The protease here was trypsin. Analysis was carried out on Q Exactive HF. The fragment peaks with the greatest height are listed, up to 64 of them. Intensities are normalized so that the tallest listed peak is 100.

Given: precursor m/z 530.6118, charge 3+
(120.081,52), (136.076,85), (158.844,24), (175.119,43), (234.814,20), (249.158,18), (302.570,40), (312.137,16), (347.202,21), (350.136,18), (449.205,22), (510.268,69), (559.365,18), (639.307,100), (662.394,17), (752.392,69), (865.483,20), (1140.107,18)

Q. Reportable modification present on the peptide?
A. No modifications to list.

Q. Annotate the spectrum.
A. imm(Y) 136.08; y1 175.12; a2 249.16; y3 347.20; DAY internal 350.14; DAYV internal 449.21; y4 510.27; y5 639.31; y6 752.39; y7 865.48

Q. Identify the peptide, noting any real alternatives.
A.
1) YLDAYVLLEYTAR, near certain

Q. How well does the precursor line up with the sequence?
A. The mass error is -0.1 ppm, as the calculated m/z is 530.6118.

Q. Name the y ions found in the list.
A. y1, y3, y4, y5, y6 and y7.